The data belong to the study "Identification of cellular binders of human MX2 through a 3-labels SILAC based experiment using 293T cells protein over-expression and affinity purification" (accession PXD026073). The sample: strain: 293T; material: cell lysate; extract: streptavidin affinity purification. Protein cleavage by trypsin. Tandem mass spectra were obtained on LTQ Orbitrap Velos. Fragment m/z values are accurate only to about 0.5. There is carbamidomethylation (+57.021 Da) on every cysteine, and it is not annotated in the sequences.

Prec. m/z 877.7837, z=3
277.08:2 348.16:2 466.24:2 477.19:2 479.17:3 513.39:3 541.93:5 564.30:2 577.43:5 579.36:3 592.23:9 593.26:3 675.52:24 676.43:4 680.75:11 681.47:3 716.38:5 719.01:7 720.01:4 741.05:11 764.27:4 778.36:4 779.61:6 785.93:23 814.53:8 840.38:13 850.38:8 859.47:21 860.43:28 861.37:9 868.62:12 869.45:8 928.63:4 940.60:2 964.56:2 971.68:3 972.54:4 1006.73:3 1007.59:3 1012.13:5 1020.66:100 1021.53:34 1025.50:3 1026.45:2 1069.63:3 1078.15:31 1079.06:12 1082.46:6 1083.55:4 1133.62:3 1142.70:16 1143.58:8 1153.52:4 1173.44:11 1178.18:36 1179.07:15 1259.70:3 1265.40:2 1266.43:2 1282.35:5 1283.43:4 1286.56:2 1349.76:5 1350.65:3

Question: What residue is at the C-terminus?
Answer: Arginine (R).

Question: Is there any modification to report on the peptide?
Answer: Affirmative: a heavy SILAC label on R24.

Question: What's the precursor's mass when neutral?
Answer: The m/z less the proton mass (1.00728), all multiplied by 3, is 2630.329 Da.

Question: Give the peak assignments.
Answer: b2 277.08 | b3 348.16 | y4 466.24 | b4 477.19 | y9 2+ 513.39 | y10 2+ 541.93 | y11 2+ 577.43 | y5 579.36 | b5 592.23 | b5 iso1 593.26 | y13 2+ 675.52 | y19 3+ 680.75 | y6 716.38 | y14 2+ 741.05 | y22 3+ 785.93 | y15 2+ 814.53 | y23 3+ 840.38 | y9-H2O 1007.59 | y19 2+ 1020.66 | y9 1025.50 | y9 iso1 1026.45 | y20 2+ 1078.15 | y21 2+ 1142.70 | y22 2+ 1178.18 | y23 2+ 1259.70 | y13 1349.76 | y13 iso1 1350.65

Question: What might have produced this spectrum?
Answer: IYAEDPSNNFMPVAGPLVHLSTPR[+6.0201]
Reliability: 0.99
Could also be: none

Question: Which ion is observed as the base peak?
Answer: The signal at m/z 1020.66 is annotated y19 2+: the last 19 residues (PSNNFMPVAGPLVHLSTPR), charge 2+.